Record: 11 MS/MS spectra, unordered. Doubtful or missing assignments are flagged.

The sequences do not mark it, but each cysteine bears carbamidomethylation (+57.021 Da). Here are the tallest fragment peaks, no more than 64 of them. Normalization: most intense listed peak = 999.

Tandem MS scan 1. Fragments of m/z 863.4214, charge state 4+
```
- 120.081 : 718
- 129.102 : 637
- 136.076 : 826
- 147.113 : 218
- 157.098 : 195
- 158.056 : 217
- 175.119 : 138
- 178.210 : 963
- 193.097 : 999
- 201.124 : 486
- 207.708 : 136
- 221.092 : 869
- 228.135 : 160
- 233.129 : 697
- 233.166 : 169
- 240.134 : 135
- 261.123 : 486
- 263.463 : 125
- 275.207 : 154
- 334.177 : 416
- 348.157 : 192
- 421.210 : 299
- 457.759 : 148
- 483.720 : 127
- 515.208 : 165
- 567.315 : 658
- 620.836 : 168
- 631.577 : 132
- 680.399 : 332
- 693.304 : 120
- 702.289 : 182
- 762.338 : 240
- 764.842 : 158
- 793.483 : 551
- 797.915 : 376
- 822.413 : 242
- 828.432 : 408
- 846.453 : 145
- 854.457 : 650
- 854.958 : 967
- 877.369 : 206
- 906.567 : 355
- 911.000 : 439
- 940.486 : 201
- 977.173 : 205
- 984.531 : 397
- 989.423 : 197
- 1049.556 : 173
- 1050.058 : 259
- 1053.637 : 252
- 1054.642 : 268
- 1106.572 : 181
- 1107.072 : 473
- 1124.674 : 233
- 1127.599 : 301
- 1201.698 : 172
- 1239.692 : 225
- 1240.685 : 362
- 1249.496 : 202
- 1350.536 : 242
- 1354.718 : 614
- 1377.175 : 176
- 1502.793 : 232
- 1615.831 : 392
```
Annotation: 120.081 (F immonium), 129.102 (y1-H2O), 136.076 (Y immonium), 147.113 (y1), 193.097 (a2), 221.092 (b2), 275.207 (y2), 334.177 (b3), 348.157 (int. SPY), 421.210 (b4), 567.315 (y4), 680.399 (y5), 793.483 (y6), 906.567 (y7), 1053.637 (y8), 1054.642 (y8+i), 1124.674 (y9), 1239.692 (y10), 1240.685 (y10+i), 1354.718 (y11), 1615.831 (y13)
Rank 1: GYLSPYFSTNKENM[Oxidation]SVNFDDAFILIYEKK picked at isotope +1
Certainty: probable, 90%
Modifications: oxidation on M14
Monoisotopic mass: 3448.6537 Da
Share of listed intensity explained: 44%
Residues whose order the peaks leave open: G1-Y2, P5-V16, N17-F18, Y26-E27

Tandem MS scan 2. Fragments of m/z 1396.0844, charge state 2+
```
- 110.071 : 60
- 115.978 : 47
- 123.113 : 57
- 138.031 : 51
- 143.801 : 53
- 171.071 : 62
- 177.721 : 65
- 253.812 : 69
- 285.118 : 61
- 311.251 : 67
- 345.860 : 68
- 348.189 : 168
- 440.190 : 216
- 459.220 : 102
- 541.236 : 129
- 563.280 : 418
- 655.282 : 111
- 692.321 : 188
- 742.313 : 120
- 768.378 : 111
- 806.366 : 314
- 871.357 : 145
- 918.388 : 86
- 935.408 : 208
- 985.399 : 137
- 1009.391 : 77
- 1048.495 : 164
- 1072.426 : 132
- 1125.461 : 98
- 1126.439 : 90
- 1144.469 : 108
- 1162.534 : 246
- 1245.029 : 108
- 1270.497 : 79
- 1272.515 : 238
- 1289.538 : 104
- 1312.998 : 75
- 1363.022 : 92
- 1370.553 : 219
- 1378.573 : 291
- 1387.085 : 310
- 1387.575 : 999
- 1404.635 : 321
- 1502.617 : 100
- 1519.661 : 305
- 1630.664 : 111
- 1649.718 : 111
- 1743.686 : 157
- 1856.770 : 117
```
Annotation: 110.071 (H immonium), 285.118 (b3-H2O), 348.189 (y3), 440.190 (b4), 459.220 (y4-NH3), 541.236 (b5), 563.280 (y5), 655.282 (b6), 692.321 (y6), 742.313 (b7), 806.366 (y7), 871.357 (b8), 918.388 (y8-NH3), 935.408 (y8), 985.399 (b9), 1048.495 (y9), 1072.426 (b10), 1125.461 (b11-H2O), 1126.439 (b11-NH3), 1162.534 (y10), 1245.029 (y22(2+)), 1272.515 (b12), 1387.085 (p-H2O(2+)), 1387.575 (p-H2O(2+)+i), 1404.635 (y12), 1519.661 (y13), 1743.686 (b16), 1856.770 (b17)
Rank 1: TNSHTNSENSAEN[Deamidated]NQNLENESQNSK
Certainty: probable, 95%
Modifications: deamidation on N13
Monoisotopic mass: 2790.1561 Da
Share of listed intensity explained: 74%
Residues whose order the peaks leave open: T1-S3, A11-E12, N14-Q15, S21-Q22, N23-K25

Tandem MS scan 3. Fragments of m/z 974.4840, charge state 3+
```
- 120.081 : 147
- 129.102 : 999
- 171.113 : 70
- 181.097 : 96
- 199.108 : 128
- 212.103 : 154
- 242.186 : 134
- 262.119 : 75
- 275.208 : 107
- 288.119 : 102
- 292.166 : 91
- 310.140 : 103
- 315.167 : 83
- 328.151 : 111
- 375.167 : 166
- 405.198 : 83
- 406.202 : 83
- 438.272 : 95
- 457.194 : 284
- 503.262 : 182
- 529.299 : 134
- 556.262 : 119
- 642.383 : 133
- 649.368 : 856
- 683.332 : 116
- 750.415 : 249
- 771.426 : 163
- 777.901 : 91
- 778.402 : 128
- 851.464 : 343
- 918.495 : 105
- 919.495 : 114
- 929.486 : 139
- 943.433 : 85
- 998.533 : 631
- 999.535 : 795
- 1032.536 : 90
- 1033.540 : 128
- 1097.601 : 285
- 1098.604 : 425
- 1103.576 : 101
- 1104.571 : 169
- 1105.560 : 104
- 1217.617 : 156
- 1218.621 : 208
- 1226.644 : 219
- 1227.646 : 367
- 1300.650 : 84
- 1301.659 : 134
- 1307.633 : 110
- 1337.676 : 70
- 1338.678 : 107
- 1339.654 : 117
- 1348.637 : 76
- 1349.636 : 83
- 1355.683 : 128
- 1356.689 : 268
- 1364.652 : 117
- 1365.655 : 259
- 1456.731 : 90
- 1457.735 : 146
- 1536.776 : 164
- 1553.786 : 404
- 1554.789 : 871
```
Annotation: none made
Rank 1: no peptide assigned

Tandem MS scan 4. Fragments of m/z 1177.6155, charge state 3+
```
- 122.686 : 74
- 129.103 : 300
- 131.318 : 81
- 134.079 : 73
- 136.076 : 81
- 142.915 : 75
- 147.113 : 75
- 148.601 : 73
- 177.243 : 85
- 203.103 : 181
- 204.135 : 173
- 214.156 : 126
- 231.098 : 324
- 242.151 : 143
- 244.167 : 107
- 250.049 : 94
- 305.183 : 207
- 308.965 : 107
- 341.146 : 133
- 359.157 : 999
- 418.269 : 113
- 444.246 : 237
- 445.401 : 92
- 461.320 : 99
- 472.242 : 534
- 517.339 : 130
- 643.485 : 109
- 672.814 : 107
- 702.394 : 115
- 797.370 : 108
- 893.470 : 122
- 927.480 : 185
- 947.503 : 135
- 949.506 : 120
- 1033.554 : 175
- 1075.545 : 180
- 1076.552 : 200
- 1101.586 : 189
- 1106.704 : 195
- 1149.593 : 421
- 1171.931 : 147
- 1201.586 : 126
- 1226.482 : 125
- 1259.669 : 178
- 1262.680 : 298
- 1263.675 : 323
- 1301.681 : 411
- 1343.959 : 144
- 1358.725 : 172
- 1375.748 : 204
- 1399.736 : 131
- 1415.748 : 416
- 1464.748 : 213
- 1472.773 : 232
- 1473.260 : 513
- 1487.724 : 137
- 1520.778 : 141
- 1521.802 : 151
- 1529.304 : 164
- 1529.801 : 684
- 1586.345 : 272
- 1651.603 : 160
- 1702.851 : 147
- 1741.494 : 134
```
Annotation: none made
Rank 1: unknown

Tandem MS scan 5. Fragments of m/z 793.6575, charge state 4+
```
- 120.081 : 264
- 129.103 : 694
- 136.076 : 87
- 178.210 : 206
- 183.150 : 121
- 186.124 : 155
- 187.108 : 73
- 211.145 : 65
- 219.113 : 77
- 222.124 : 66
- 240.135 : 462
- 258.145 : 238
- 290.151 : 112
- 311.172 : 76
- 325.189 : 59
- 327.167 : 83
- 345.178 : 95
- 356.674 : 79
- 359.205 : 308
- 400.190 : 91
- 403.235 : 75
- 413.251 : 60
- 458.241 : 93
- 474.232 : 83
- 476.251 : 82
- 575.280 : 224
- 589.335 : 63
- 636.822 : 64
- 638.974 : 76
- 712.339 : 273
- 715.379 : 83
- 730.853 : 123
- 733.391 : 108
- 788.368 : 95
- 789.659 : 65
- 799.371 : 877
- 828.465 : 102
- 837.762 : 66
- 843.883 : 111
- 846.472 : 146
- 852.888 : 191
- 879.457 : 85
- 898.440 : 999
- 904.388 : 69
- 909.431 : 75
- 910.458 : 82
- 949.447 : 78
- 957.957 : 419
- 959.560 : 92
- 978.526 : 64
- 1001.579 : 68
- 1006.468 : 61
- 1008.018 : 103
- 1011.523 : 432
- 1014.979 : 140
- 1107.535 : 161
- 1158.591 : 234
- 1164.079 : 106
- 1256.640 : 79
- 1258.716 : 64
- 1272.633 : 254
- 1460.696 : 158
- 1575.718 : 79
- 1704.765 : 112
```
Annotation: none made
Rank 1: unknown

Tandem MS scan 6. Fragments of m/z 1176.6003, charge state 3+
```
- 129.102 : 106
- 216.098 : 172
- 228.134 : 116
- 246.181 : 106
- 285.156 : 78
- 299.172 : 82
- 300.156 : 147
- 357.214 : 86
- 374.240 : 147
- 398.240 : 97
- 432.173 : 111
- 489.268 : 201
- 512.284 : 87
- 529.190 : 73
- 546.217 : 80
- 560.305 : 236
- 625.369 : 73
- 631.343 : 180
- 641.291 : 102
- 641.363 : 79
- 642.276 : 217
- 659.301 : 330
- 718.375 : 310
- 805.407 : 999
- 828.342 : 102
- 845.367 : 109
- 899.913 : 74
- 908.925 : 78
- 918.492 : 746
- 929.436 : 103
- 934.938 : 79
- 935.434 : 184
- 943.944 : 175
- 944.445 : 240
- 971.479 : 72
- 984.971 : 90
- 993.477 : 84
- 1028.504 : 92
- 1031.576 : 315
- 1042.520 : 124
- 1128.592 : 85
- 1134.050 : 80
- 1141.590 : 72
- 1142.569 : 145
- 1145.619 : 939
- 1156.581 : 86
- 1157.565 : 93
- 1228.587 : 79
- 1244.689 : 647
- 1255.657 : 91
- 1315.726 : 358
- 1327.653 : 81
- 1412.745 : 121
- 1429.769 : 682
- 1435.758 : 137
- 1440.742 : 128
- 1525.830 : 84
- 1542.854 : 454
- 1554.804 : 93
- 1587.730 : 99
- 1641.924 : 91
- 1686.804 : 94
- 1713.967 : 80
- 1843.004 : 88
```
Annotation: 129.102 (y1-H2O), 216.098 (b2), 228.134 (int. NL), 246.181 (y2), 285.156 (int. NAV), 299.172 (int. INA), 300.156 (int. LN[Deamidated]A), 357.214 (y3-NH3), 374.240 (y3), 398.240 (int. AVIN), 432.173 (b4), 489.268 (y4), 529.190 (b5-NH3), 546.217 (b5), 560.305 (y5), 631.343 (y6), 641.291 (b6-H2O), 642.276 (b6-NH3), 659.301 (b6), 718.375 (y7), 805.407 (y8), 828.342 (b8-NH3), 845.367 (b8), 899.913 (b17-NH3(2+)), 918.492 (y9), 934.938 (b18-H2O(2+)), 935.434 (b18-NH3(2+)), 943.944 (b18(2+)), 944.445 (b18(2+)+i), 984.971 (b19-NH3(2+)), 993.477 (b19(2+)), 1031.576 (y10), 1128.592 (y11-NH3), 1134.050 (b22-NH3(2+)), 1142.569 (b22(2+)), 1145.619 (y11), 1244.689 (y12), 1315.726 (y13), 1412.745 (y14-NH3), 1429.769 (y14), 1525.830 (y15-NH3), 1542.854 (y15), 1587.730 (b15), 1641.924 (y16), 1686.804 (b16)
Rank 1: NTTDNLN[Deamidated]ASNEANKVVEAVINAVNLISSAADQVK
Certainty: probable, 85%
Close rivals: NTTDNLNASNEAN[Deamidated]KVVEAVINAVNLISSAADQVK (unlikely, 5%); NTTDNLNASN[Deamidated]EANKVVEAVINAVNLISSAADQVK (unlikely, 5%)
Localization is not certain.
Modifications: deamidation on N7
Monoisotopic mass: 3526.7751 Da
Share of listed intensity explained: 85%
Residues whose order the peaks leave open: N1-T2, T3-D4, N7-A8, S9-V15, E17-A18, V33-K34

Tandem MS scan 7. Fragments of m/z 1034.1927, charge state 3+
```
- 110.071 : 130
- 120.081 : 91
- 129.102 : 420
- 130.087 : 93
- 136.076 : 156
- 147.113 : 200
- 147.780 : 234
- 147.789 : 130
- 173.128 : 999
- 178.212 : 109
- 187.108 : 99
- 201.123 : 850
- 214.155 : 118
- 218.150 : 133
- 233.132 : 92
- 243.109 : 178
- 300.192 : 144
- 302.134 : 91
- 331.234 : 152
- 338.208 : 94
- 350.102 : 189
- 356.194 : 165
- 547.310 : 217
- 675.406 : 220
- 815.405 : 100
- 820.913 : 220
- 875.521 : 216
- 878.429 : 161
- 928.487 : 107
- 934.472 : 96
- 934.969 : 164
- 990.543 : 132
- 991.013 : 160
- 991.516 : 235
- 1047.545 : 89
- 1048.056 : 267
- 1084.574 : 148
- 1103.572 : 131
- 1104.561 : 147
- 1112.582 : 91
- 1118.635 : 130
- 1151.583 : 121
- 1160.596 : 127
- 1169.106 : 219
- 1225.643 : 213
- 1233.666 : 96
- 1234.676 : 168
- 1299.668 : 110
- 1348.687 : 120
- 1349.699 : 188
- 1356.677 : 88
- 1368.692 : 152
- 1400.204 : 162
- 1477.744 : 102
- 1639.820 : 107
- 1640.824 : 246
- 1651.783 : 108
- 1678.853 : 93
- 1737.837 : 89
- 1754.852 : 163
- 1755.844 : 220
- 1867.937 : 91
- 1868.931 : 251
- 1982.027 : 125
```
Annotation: none made
Rank 1: unassigned

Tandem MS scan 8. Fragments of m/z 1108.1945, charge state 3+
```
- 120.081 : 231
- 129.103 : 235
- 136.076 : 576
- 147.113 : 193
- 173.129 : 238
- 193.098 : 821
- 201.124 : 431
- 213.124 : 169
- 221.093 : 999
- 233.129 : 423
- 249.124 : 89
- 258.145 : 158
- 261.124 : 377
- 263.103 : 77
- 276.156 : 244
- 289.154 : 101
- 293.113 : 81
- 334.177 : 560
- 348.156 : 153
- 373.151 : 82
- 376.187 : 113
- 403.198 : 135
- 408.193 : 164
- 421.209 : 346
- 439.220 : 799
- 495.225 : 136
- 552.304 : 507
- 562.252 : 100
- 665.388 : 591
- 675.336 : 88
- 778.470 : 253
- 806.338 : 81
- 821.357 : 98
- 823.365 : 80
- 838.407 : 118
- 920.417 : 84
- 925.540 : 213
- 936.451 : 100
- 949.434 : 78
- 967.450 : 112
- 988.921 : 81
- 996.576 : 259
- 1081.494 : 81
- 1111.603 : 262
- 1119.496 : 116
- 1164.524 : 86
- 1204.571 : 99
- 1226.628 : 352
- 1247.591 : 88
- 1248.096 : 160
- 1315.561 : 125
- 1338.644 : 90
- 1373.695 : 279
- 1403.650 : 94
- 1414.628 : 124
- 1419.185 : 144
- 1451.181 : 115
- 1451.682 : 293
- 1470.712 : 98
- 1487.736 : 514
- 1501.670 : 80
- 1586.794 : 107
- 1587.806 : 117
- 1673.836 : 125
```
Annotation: 120.081 (F immonium), 129.103 (y1-H2O), 136.076 (Y immonium), 147.113 (y1), 173.129 (int. LS-CO), 193.098 (a2), 201.124 (int. LS), 221.093 (b2), 233.129 (int. PY-CO), 258.145 (y2-H2O), 261.124 (int. PY), 263.103 (int. FD), 276.156 (y2), 293.113 (int. YE), 334.177 (b3), 348.156 (int. SPY), 403.198 (b4-H2O), 408.193 (int. PYF), 421.209 (b4), 439.220 (y3), 495.225 (int. SPYF), 552.304 (y4), 665.388 (y5), 778.470 (y6), 925.540 (y7), 996.576 (y8), 1111.603 (y9), 1226.628 (y10), 1247.591 (y21(2+)), 1248.096 (y21(2+)+i), 1373.695 (y11), 1419.185 (y24-CH4SO(2+)), 1451.181 (y24(2+)), 1451.682 (y24(2+)+i), 1470.712 (y12-NH3), 1487.736 (y12), 1586.794 (y13), 1587.806 (y13+i), 1673.836 (y14)
Rank 1: GYLSPYFSTNKENM[Oxidation]SVNFDDAFILIYEK picked at isotope +1
Certainty: possible, 45%
Close rivals: GYLSPYFSTN[Deamidated]KENM[Oxidation]SVNFDDAFILIYEK (unlikely, 25%); GYLSPYFSTNKEN[Deamidated]M[Oxidation]SVNFDDAFILIYEK (unlikely, 20%)

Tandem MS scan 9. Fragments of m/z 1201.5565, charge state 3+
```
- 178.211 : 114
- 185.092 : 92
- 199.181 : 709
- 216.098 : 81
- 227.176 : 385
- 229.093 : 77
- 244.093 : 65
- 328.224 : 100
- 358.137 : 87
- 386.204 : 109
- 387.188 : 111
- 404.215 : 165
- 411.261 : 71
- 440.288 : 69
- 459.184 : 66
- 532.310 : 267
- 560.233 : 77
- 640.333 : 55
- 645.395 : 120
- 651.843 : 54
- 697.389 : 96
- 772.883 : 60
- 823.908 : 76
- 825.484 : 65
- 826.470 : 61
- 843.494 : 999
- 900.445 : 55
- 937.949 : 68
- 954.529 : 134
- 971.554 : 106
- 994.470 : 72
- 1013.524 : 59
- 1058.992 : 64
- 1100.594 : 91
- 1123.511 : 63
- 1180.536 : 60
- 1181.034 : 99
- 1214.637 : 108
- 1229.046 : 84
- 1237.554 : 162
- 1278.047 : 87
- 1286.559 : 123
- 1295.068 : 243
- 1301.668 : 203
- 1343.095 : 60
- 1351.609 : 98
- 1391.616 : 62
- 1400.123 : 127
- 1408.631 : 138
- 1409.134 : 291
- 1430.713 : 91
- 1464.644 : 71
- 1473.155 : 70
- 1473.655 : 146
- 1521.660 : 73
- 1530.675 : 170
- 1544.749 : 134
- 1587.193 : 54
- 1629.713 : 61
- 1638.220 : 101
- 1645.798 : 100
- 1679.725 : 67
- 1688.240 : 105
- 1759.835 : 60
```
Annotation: 199.181 (a2), 216.098 (int. TN), 227.176 (b2), 229.093 (int. NN), 244.093 (int. NE), 328.224 (b3), 358.137 (int. NNE), 386.204 (y3-H2O), 387.188 (y3-NH3), 404.215 (y3), 411.261 (b4-H2O), 440.288 (int. PTLK), 459.184 (int. TNNE), 532.310 (y4), 640.333 (b6-NH3), 645.395 (y5), 697.389 (int. PTLKQE), 772.883 (y13(2+)), 825.484 (y7-H2O), 826.470 (y7-NH3), 843.494 (y7), 900.445 (b8), 954.529 (y8-NH3), 971.554 (y8), 994.470 (y17(2+)), 1013.524 (b9), 1058.992 (y18(2+)), 1100.594 (y9), 1123.511 (y19(2+)), 1180.536 (y20(2+)), 1181.034 (y20(2+)+i), 1214.637 (y10), 1229.046 (y21-NH3(2+)), 1237.554 (y21(2+)), 1286.559 (y22-NH3(2+)), 1295.068 (y22(2+)), 1301.668 (y11), 1343.095 (y23-NH3(2+)), 1351.609 (y23(2+)), 1400.123 (y24-NH3(2+)), 1408.631 (y24(2+)), 1409.134 (y24(2+)+i), 1430.713 (y12), 1464.644 (y25-NH3(2+)), 1473.155 (y25(2+)), 1473.655 (y25(2+)+i), 1521.660 (y26-NH3(2+)), 1544.749 (y13), 1587.193 (y27(2+)), 1645.798 (y14), 1679.725 (y29-NH3(2+)), 1688.240 (y29(2+)), 1759.835 (y15)
Rank 1: IITTNNENIDNNEENNNTNESNEQPTLKQEK picked at isotope +1
Certainty: probable, 90%
Modifications: none
Monoisotopic mass: 3600.6412 Da
Share of listed intensity explained: 88%
Residues whose order the peaks leave open: P25-T26, Q29-K31

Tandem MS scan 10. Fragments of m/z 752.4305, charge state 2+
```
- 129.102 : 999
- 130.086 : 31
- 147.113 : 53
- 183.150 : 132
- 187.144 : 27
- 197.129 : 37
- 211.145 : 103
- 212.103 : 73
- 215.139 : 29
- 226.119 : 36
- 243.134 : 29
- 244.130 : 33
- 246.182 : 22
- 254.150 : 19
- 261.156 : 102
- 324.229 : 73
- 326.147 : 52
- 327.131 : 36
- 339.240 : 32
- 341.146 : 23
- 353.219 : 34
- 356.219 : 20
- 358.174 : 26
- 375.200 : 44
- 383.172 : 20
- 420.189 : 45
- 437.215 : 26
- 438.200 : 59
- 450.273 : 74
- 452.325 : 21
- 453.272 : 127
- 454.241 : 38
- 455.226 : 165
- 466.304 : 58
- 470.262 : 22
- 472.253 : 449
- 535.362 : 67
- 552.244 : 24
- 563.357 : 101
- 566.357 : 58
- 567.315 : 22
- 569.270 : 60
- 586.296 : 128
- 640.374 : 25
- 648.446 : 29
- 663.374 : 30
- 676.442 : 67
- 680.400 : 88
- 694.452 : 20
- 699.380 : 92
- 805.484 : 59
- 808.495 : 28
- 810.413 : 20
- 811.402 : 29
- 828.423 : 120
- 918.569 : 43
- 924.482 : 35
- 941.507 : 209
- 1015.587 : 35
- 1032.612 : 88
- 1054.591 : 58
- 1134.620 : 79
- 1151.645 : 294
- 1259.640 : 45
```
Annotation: 129.102 (y1-H2O), 130.086 (y1-NH3), 147.113 (y1), 183.150 (int. PI-CO), 197.129 (a2), 211.145 (int. PI), 212.103 (int. NP), 215.139 (int. LE-CO), 243.134 (int. LE), 244.130 (y2-NH3), 261.156 (y2), 324.229 (int. PIL), 326.147 (int. NPN), 339.240 (int. IKP), 353.219 (b3), 356.219 (int. ILE), 358.174 (y3-NH3), 375.200 (y3), 450.273 (b4), 452.325 (int. IKPI), 453.272 (int. PILE), 454.241 (y4-H2O), 455.226 (y4-NH3), 470.262 (int. LELN), 472.253 (y4), 535.362 (a5), 563.357 (b5), 566.357 (int. PILEL), 567.315 (y10-H2O(2+)), 569.270 (y5-NH3), 586.296 (y5), 640.374 (y11(2+)), 648.446 (a6), 676.442 (b6), 680.400 (int. PILELN), 699.380 (y6), 805.484 (b7), 810.413 (y7-H2O), 811.402 (y7-NH3), 828.423 (y7), 918.569 (b8), 924.482 (y8-NH3), 941.507 (y8), 1015.587 (b9-NH3), 1032.612 (b9), 1054.591 (y9), 1134.620 (y10-NH3), 1151.645 (y10)
Rank 1: [Glu->pyro-Glu]-EIKPILELNPNNK
Certainty: confident, 99%
Modifications: cyclisation to pyroglutamate on the N-terminus
Monoisotopic mass: 1502.8457 Da
Share of listed intensity explained: 90%
Residues whose order the peaks leave open: E1-I2

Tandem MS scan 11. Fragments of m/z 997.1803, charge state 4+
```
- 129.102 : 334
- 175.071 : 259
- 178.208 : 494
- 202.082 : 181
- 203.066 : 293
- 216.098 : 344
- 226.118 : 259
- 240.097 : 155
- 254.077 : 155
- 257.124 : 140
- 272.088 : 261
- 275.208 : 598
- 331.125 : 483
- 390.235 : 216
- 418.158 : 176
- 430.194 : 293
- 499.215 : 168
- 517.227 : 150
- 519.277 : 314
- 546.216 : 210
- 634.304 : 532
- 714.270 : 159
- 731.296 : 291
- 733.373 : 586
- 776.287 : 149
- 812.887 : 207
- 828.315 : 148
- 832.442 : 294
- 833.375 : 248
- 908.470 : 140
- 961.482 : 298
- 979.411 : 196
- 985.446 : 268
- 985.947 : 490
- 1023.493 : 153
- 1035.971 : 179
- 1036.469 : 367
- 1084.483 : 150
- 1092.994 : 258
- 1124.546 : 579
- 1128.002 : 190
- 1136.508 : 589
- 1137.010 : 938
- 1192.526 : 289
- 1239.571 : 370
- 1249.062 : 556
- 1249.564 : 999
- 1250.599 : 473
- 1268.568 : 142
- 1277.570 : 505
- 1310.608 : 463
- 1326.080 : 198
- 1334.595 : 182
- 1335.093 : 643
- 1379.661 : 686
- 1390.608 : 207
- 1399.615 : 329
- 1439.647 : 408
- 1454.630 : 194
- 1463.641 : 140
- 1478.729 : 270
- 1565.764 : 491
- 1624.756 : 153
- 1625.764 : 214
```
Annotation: 129.102 (y1-H2O), 175.071 (a2), 202.082 (int. NS), 203.066 (b2), 216.098 (int. SQ), 226.118 (int. PQ), 257.124 (int. QQ), 272.088 (b3-H2O), 275.208 (y2), 390.235 (y3), 418.158 (b4), 519.277 (y4), 546.216 (b5), 634.304 (y5), 714.270 (b7-NH3), 731.296 (b7), 733.373 (y6), 812.887 (y14(2+)), 828.315 (b8-NH3), 832.442 (y7), 961.482 (y8), 985.446 (y17(2+)), 985.947 (y17(2+)+i), 1035.971 (y18(2+)), 1036.469 (y18(2+)+i), 1084.483 (y19-NH3(2+)), 1092.994 (y19(2+)), 1124.546 (y9), 1128.002 (y20-NH3(2+)), 1136.508 (y20(2+)), 1137.010 (y20(2+)+i), 1239.571 (y10), 1249.062 (y22(2+)), 1249.564 (y22(2+)+i), 1268.568 (y23-H2O(2+)), 1277.570 (y23(2+)), 1310.608 (y11), 1326.080 (y24-H2O(2+)), 1335.093 (y24(2+)), 1390.608 (y25-H2O(2+)), 1399.615 (y25(2+)), 1439.647 (y12), 1454.630 (y26-H2O(2+)), 1463.641 (y26(2+)), 1624.756 (y14), 1625.764 (y14+i)
Rank 1: DSSQQNANSQQEN[Deamidated]GPQSNTSEEGKEADYEVVDEDKK
Certainty: probable, 90%
Modifications: deamidation on N13
Monoisotopic mass: 3984.6853 Da
Share of listed intensity explained: 75%
Residues whose order the peaks leave open: D1-S2, S3-Q4, N6-A7, N8-Q10, P15-Q16, S20-E22, G23-K24

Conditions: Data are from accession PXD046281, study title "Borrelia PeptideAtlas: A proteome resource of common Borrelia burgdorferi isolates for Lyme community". Organism of origin: Borreliella burgdorferi. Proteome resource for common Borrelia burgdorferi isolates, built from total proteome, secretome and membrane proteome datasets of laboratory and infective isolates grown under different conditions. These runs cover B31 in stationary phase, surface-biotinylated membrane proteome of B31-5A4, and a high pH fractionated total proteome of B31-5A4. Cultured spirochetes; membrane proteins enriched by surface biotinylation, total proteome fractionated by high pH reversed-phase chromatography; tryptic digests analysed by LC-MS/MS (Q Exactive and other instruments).